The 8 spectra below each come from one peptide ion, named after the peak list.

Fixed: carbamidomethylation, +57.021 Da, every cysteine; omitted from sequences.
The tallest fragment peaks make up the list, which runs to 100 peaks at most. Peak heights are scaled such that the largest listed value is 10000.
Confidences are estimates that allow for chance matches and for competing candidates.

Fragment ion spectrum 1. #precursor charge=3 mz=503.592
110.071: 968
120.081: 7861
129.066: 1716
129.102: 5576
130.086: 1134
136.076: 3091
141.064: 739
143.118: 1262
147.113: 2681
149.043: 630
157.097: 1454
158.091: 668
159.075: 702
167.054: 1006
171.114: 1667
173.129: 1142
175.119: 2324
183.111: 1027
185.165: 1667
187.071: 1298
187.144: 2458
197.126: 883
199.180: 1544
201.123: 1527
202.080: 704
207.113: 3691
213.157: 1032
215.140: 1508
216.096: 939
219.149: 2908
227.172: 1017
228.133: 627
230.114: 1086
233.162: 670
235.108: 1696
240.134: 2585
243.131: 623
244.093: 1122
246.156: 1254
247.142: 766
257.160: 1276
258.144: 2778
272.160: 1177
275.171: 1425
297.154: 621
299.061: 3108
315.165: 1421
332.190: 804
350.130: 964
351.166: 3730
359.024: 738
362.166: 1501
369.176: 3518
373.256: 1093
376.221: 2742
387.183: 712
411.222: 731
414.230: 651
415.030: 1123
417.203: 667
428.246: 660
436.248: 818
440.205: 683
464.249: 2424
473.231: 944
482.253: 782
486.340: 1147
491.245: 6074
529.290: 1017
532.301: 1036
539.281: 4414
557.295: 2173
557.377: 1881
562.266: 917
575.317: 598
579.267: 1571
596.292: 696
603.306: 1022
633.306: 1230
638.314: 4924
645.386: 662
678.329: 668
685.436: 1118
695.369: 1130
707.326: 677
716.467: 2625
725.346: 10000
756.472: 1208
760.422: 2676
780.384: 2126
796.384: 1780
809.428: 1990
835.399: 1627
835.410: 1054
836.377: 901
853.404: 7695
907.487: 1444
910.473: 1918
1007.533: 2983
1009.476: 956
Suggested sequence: EGVTLGVGASFDTQK, 99%
Formula: C65H105N17O24 | Protein: Mitochondrial outer membrane protein porin (SMACR_05582, A0A8S8ZFN7) | Protein positions: 253-267 | Stretches of unproven order: E1-G2, V3-T4, L5-G6
Peaks accounted for: 120.08 [imm. F], 129.10 [y1-H2O], 130.09 [y1-NH3], 147.11 [y1], 159.08 [a2], 187.07 [b2], 216.10 [GAS internal], 228.13 [VGA internal], 257.16 [y2-H2O], 258.14 [a3], 272.16 [TLG internal], 275.17 [y2], 315.17 [VGAS internal], 369.18 [b4-H2O], 376.22 [y3], 387.18 [b4], 473.23 [y4-H2O], 491.25 [y4], 539.28 [b6-H2O], 557.30 [b6], 603.31 [y12-H2O(2+)], 638.31 [y5], 695.37 [b8-H2O], 725.35 [y6], 796.38 [y7], 835.40 [y8-H2O], 836.38 [y8-NH3], 853.40 [y8]

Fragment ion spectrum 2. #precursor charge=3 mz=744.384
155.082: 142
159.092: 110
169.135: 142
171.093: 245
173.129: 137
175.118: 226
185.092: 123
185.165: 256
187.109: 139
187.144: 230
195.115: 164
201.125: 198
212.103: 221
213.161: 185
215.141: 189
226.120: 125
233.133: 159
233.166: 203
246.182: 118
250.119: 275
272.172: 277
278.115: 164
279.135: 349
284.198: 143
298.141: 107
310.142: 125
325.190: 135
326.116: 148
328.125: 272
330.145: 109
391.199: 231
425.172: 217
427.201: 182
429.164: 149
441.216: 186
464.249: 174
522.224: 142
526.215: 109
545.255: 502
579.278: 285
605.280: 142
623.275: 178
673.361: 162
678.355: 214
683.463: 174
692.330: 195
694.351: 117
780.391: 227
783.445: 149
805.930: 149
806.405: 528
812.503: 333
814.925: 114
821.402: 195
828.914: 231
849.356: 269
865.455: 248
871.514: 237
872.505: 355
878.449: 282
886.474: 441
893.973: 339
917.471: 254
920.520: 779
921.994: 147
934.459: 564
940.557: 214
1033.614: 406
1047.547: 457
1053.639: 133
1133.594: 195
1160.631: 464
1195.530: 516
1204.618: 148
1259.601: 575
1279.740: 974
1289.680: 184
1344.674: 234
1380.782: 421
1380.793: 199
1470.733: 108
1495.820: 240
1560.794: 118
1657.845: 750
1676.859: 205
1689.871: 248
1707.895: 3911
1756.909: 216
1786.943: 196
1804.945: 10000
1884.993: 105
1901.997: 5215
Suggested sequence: [Gln->pyro-Glu]-QFAPPPDDTPELQEARPIVK, 99%
Formula: C101H155N25O32 | Protein: Vacuolar protein sorting-associated protein 17 (SMACR_07366, A0A8S8ZS11) | Protein positions: 317-336 | Stretches of unproven order: Q1-A3, P10-E11, A15-I18, V19-K20
Peaks accounted for: 185.17 [IV-CO internal], 195.12 [PP internal], 213.16 [IV internal], 246.18 [y2], 310.14 [PPD internal], 330.15 [b3], 427.20 [b4], 429.16 [PDDT internal], 522.22 [PPPDD internal], 526.22 [PPDDT internal], 683.46 [y6], 805.93 [y14(2+)], 812.50 [y7], 893.97 [y16-H2O(2+)], 940.56 [y8], 1053.64 [y9], 1279.74 [y11], 1380.78 [y12], 1495.82 [y13], 1689.87 [y15-H2O], 1707.90 [y15], 1786.94 [y16-H2O], 1804.95 [y16], 1884.99 [y17-NH3], 1902.00 [y17]

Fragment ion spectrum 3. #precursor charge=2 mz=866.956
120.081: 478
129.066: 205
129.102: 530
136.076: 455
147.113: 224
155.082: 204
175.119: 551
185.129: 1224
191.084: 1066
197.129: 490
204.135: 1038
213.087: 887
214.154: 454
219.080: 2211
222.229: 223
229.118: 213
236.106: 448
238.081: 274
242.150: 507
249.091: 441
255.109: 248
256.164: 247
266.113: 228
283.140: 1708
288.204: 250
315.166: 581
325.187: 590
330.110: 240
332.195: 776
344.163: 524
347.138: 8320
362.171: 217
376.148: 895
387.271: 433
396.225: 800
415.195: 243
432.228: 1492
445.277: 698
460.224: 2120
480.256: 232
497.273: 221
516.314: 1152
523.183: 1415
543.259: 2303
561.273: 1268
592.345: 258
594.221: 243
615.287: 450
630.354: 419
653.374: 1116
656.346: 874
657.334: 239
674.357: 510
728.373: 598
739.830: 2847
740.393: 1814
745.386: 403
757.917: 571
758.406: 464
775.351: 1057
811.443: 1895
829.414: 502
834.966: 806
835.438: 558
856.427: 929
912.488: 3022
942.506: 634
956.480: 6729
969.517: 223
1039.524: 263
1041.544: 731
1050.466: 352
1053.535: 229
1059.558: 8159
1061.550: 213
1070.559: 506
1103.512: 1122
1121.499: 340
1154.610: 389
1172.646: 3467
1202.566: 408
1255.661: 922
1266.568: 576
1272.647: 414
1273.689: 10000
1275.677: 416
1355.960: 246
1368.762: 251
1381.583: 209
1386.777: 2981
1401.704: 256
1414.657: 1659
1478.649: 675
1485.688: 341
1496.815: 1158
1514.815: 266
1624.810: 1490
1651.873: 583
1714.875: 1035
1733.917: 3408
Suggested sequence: M[Oxidation]AQITIFTASHALQGK, 99%
Formula: C76H125N21O23S | Protein: Eburicol 14-alpha-demethylase (SMACR_05737, A0A8S8ZRW9) | Protein positions: 193-208 | Stretches of unproven order: M1-A2, A9-S10
Peaks accounted for: 120.08 [imm. F], 129.10 [y1-H2O], 147.11 [y1], 155.08 [b2-CH4SO], 185.13 [AL internal], 191.08 [a2], 204.14 [y2], 214.15 [QI-CO internal], 219.08 [b2], 242.15 [QI internal], 283.14 [b3-CH4SO], 315.17 [y3-NH3], 330.11 [b3-NH3], 332.20 [y3], 347.14 [b3], 396.23 [b4-CH4SO], 432.23 [a4], 445.28 [y4], 460.22 [b4], 497.27 [b5-CH4SO], 516.31 [y5], 543.26 [b5-H2O], 561.27 [b5], 653.37 [y6], 656.35 [b6-H2O], 657.33 [b6-NH3], 674.36 [b6], 757.92 [y14(2+)], 811.44 [y8], 912.49 [y9], 1041.54 [y10-H2O], 1059.56 [y10], 1172.65 [y11], 1273.69 [y12], 1368.76 [y13-H2O], 1386.78 [y13], 1496.82 [y14-H2O]

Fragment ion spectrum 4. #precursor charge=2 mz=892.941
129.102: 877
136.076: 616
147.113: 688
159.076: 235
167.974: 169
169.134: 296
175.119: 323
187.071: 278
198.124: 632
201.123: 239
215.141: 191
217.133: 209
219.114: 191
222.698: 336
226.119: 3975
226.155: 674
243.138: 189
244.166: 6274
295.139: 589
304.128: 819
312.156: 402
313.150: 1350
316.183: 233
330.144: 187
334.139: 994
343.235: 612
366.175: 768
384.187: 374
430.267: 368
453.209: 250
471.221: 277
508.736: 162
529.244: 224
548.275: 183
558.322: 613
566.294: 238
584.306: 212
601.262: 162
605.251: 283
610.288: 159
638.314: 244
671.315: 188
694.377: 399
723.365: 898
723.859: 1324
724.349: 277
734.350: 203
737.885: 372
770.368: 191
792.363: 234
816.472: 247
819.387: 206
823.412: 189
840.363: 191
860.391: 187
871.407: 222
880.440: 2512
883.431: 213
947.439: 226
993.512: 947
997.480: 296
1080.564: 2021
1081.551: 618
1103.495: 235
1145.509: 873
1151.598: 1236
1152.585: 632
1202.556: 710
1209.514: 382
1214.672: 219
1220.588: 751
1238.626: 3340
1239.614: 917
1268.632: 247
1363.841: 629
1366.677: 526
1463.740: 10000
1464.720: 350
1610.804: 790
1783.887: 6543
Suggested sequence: SSFPQSASLGETYSVPK, 99%
Formula: C79H121N19O28 | Protein: Endoplasmic oxidoreductin-1 (SMACR_04971, A0A8S8ZFU4) | Protein positions: 212-228 | Stretches of unproven order: T12-Y13
Peaks accounted for: 129.10 [y1-H2O], 136.08 [imm. Y], 147.11 [y1], 159.08 [SA internal], 187.07 [GE internal], 198.12 [PQ-CO internal], 201.12 [SL internal], 226.12 [PQ internal], 226.16 [y2-H2O], 244.17 [y2], 295.14 [PQS-H2O internal], 304.13 [b3-H2O], 313.15 [PQS internal], 343.24 [y3], 384.19 [PQSA internal], 430.27 [y4], 471.22 [PQSAS internal], 529.24 [b5-H2O], 584.31 [PQSASL internal], 694.38 [y6], 723.37 [y14-H2O(2+)], 723.86 [y14-NH3(2+)], 792.36 [b8], 823.41 [y7], 880.44 [y8], 993.51 [y9], 1080.56 [y10], 1151.60 [y11], 1238.63 [y12], 1366.68 [y13], 1463.74 [y14], 1610.80 [y15]

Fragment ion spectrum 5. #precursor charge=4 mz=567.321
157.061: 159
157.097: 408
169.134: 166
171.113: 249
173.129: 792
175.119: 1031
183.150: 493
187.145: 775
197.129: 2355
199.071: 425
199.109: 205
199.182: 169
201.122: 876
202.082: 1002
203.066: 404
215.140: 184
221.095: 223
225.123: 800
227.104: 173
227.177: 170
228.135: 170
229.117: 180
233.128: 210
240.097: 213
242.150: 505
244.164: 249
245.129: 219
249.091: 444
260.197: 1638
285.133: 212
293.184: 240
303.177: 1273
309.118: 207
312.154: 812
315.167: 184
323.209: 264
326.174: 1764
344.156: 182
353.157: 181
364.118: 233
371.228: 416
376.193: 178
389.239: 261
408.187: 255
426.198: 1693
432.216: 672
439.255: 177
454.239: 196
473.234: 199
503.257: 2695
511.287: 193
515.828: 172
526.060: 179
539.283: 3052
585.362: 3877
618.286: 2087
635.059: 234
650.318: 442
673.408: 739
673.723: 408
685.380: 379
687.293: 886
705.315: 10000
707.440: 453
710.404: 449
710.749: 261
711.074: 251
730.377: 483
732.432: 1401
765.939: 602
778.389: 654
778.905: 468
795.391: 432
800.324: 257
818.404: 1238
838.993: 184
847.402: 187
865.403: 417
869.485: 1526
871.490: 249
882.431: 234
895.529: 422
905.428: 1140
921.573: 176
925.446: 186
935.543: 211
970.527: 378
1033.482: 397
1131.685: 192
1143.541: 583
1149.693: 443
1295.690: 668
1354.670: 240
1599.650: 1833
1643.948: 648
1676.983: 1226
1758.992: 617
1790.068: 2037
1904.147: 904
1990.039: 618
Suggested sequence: M[Oxidation]TDIINRPILLTHFPVEIK, 99%
Formula: C104H172N26O28S | Protein: asparagine--tRNA ligase (SMACR_02218, A0A8S8ZUV0) | Protein positions: 459-477 | Stretches of unproven order: M1-T2, N6-L11, P15-V16, I18-K19
Peaks accounted for: 221.10 [a2], 249.09 [b2], 260.20 [y2], 293.18 [y5(2+)], 364.12 [b3], 371.23 [y3-H2O], 389.24 [y3], 439.26 [PVEI internal], 585.36 [y5], 635.06 [y16(3+)], 673.41 [y17(3+)], 687.29 [b6-NH3], 732.43 [y6], 838.99 [y14(2+)], 869.49 [y7], 895.53 [y15(2+)], 970.53 [y8], 1676.98 [y14], 1790.07 [y15], 1990.04 [b17-NH3]

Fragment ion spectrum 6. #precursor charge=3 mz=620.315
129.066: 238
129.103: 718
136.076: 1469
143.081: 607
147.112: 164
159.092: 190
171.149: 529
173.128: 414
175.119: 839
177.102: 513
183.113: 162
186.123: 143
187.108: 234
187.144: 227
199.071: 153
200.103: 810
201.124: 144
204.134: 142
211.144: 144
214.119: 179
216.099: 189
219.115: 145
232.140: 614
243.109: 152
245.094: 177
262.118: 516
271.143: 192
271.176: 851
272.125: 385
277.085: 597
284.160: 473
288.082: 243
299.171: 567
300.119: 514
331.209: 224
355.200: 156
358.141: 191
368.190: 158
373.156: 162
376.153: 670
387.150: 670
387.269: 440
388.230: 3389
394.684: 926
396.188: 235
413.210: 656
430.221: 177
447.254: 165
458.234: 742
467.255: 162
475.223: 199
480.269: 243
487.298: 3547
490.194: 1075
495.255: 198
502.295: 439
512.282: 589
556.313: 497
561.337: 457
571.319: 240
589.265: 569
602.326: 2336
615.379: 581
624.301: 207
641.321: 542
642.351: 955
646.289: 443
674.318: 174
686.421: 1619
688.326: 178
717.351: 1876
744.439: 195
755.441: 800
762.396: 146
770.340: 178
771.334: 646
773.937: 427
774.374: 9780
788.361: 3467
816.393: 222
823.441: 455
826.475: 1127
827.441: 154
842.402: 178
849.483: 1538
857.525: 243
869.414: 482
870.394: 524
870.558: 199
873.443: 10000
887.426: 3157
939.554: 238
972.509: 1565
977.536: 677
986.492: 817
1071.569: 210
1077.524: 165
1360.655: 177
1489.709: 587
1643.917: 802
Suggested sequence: AAGVNVEM[Oxidation]VVVGDDVGVGR, 99%
Formula: C77H131N23O28S | Protein: Dihydroxyacetone kinase (SMACR_02626, A0A8S9A4M4) | Protein positions: 148-166 | Stretches of unproven order: none
Peaks accounted for: 129.07 [AG internal], 143.08 [b2], 175.12 [y1], 186.12 [VN-CO internal], 200.10 [b3], 214.12 [VN internal], 232.14 [y2], 271.18 [a4], 272.13 [VGD internal], 277.09 [EM[Oxidation] internal], 288.08 [GDD internal], 299.17 [b4], 331.21 [y3], 358.14 [VEM[Oxidation]-H2O internal], 376.15 [VEM[Oxidation] internal], 387.15 [VGDD internal], 388.23 [y4], 396.19 [b5-NH3], 413.21 [b5], 475.22 [VEM[Oxidation]V internal], 487.30 [y5], 490.19 [NVEM[Oxidation] internal], 495.26 [b6-NH3], 512.28 [b6], 602.33 [y6], 624.30 [b7-NH3], 641.32 [b7], 717.35 [y7], 770.34 [b8-H2O], 771.33 [b8-NH3], 774.37 [y8], 788.36 [b8], 869.41 [b9-H2O], 870.39 [b9-NH3], 873.44 [y9], 887.43 [b9], 972.51 [y10], 986.49 [b10], 1071.57 [y11]

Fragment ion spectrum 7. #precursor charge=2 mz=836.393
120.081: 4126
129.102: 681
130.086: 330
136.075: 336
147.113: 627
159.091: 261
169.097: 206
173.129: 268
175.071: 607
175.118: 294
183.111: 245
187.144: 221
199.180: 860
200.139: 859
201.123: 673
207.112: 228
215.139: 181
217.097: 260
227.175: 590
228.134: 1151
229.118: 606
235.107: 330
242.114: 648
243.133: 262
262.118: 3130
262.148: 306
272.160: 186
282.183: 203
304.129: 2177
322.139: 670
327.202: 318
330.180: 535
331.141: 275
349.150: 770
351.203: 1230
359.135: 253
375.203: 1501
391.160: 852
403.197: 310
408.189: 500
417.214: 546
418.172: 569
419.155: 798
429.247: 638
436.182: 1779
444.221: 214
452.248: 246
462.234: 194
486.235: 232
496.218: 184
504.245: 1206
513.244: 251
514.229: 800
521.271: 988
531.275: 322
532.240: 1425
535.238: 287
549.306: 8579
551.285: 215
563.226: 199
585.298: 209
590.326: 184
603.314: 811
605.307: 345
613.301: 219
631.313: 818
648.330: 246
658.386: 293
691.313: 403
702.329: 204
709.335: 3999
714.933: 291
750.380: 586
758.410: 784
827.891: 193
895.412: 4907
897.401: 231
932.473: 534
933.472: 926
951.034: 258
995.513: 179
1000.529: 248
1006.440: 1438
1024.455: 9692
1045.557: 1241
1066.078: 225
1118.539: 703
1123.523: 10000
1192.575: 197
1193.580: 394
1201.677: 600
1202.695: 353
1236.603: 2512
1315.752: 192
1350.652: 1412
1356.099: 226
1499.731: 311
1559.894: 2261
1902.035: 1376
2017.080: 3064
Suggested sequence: SSFNLVEWCPTGFK, 99%
Formula: C77H110N18O22S | Protein: Tubulin alpha chain (SMACR_04628, A0A8S9A4Y9) | Protein positions: 340-353 | Stretches of unproven order: G12-F13
Peaks accounted for: 120.08 [imm. F], 129.10 [y1-H2O], 130.09 [y1-NH3], 147.11 [y1], 159.09 [imm. W], 175.07 [b2], 200.14 [NL-CO internal], 201.12 [VE-CO internal], 207.11 [SF-CO internal], 217.10 [SF-H2O internal], 228.13 [NL internal], 229.12 [VE internal], 235.11 [SF internal], 262.12 [FN internal], 304.13 [b3-H2O], 322.14 [b3], 327.20 [NLV internal], 331.14 [SFN-H2O internal], 349.15 [SFN internal], 351.20 [y3], 375.20 [FNL internal], 403.20 [PTGF internal], 408.19 [a4], 418.17 [b4-H2O], 419.16 [b4-NH3], 436.18 [b4], 452.25 [y4], 462.23 [SFNL internal], 532.24 [b5-NH3], 549.31 [y5], 631.31 [b6-NH3], 648.33 [b6], 709.34 [y6], 895.41 [y7], 1006.44 [y8-H2O], 1024.46 [y8], 1123.52 [y9], 1236.60 [y10], 1350.65 [y11]

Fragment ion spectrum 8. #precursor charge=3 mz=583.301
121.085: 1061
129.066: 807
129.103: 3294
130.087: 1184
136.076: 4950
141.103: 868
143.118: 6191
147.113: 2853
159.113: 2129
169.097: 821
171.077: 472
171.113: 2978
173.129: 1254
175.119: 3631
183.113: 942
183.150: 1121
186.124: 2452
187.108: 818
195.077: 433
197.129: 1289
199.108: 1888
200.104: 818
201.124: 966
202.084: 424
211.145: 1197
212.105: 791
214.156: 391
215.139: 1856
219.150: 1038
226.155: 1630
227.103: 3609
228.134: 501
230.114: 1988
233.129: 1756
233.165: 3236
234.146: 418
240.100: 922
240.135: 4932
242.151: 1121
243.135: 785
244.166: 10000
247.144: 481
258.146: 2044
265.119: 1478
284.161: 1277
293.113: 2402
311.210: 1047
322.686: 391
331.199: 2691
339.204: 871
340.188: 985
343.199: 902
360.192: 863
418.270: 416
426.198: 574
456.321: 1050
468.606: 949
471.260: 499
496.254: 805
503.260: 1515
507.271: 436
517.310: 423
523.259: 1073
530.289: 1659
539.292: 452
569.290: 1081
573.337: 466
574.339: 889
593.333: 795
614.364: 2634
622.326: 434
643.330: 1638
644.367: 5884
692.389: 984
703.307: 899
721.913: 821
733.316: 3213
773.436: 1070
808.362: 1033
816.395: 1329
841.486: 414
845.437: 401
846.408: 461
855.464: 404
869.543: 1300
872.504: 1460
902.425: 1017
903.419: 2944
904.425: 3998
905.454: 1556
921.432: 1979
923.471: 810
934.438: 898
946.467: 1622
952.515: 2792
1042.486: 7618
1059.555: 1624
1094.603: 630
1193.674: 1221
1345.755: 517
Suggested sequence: TQIQVQENYPELASK, 99%
Formula: C76H122N20O27 | Protein: TOM70 protein (SMACR_07824, A0A8S8ZQ78) | Protein positions: 599-613 | Stretches of unproven order: T1-Q2, V5-Y9, P10-E11, L12-A13
Peaks accounted for: 129.10 [y1-H2O], 130.09 [y1-NH3], 136.08 [imm. Y], 147.11 [y1], 201.12 [y4-NH3(2+)], 212.11 [b2-H2O], 230.11 [b2], 234.15 [y2], 322.69 [y6(2+)], 343.20 [b3], 418.27 [y4], 471.26 [b4], 530.29 [y5-NH3], 644.37 [y6], 923.47 [b8-H2O]

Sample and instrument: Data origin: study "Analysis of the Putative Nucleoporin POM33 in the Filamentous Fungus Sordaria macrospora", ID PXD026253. Taxonomy: Sordaria macrospora. Digestion protease: trypsin. Instrument | Q Exactive HF. Fragments with a clear isotope pattern were recalculated as singly charged ions.